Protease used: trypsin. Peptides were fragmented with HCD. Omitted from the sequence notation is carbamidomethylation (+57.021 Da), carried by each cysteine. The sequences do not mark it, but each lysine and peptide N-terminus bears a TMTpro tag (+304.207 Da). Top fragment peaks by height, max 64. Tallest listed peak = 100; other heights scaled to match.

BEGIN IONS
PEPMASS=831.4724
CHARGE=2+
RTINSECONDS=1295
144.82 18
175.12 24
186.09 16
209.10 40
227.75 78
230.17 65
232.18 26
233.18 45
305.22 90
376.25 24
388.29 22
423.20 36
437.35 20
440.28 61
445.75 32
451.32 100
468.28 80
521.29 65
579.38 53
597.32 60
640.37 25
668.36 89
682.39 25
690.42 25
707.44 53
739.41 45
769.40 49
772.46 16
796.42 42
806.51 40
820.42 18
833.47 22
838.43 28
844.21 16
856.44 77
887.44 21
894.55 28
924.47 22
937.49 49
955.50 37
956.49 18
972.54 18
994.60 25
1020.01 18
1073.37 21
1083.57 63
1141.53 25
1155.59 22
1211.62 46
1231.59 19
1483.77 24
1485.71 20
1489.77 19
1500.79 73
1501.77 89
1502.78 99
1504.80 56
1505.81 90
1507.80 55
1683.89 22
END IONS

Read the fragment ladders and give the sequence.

The 2+ precursor ion, m/z 831.4724, has neutral mass 1660.930 Da.

y ions read from the C-terminal end; the starting point is water plus a proton (19.018):
y1 451.32: +432.30 = K(+304.21)
y2 579.38: +128.06 = Q
y3 707.44: +128.06 = Q
y4 806.51: +99.07 = V
Between the last y ion and the whole peptide (MH+): 855.43 = a stretch of undetermined residues

b ions, from the N-terminus, starting at a proton (1.007):
b1 468.28: +467.27 = Y with the terminal +304.21
b2 597.32: +129.04 = E
b3 668.36: +71.04 = A
b4 769.40: +101.04 = T
b5 856.44: +87.04 = S
b6 955.50: +99.06 = V
b7 1083.57: +128.07 = Q
b8 1211.62: +128.05 = Q
The whole peptide (MH+ - H2O) lies 432.31 above the last b ion, matching K(+304.21)

Record: peptide YEATSVQQK, matched; mass 1660.928 Da, calculated.

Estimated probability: 99%
What each peak is:
  305.22 whole tag
  440.28 a1
  451.32 y1
  468.28 b1
  579.38 y2
  597.32 b2
  640.37 a3
  668.36 b3
  690.42 y3-NH3
  707.44 y3
  769.40 b4
  806.51 y4
  838.43 b5-H2O
  856.44 b5
  937.49 b6-H2O
  955.50 b6
  1083.57 b7
  1211.62 b8